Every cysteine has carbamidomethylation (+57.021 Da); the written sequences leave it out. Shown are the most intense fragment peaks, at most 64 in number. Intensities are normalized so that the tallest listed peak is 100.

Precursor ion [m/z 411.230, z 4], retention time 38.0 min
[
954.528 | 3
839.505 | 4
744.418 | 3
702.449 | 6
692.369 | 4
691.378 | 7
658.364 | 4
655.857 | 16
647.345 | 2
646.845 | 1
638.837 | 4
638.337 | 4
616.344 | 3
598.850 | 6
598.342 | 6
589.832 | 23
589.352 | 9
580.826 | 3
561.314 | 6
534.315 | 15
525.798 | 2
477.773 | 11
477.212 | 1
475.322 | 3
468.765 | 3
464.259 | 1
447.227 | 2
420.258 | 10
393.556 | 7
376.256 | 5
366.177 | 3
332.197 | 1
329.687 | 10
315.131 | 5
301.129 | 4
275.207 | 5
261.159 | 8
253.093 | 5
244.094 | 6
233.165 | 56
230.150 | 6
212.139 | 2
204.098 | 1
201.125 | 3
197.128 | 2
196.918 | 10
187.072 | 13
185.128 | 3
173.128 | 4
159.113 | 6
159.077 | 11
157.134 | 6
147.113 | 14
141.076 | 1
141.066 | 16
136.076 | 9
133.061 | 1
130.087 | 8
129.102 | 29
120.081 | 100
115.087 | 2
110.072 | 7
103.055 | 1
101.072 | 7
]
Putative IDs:
#1 FIADQLDHLNVTKK (99%)
Modifications: none
Formula: C74H120N20O22
Theoretical neutral mass: 1640.8886 Da
Backbone bonds with an ion: 12 of 13
Protein's organism: Homo sapiens
Precursor neutral mass: 1640.891 Da
Assigned peaks:
mz,ion
120.081,imm F
233.165,a2
129.102,y1-H2O
589.832,y10-NH3^2+
655.857,y11^2+
534.315,y9^2+
147.113,y1
187.072,internal AD
159.077,internal AD-CO
477.773,y8^2+
420.258,y7^2+
130.087,y1-NH3
261.159,b2
691.378,y12^2+
101.072,imm Q
110.072,imm H
159.113,y4^3+
702.449,y6
244.094,internal DQ
157.134,internal IA-CO
230.150,internal TK
598.342,y10^2+
315.131,internal ADQ
376.256,y3
253.093,internal DH
275.207,y2
173.128,internal VT-CO
839.505,y7
954.528,y8
468.765,y8-H2O^2+
475.322,y4
185.128,internal IA
366.177,internal LDH
201.125,internal VT
647.345,y11-NH3^2+
525.798,y9-NH3^2+
197.128,y5^3+
212.139,internal TK-H2O
447.227,b4
464.259,internal HLNV
332.197,b3
646.845,y11-H2O^2+

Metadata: The sample derives from Homo sapiens. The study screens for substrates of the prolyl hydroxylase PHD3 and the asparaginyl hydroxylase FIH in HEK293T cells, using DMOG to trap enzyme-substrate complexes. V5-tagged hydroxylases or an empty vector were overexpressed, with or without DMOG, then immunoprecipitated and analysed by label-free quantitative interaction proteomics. Recorded for this sample: strain: HEK293T; medium: DMEM with 10% fetal calf serum and 2 mM glutamine; method: Q Exactive, HCD, label-free. The digestion used trypsin. Precursors were fragmented using HCD.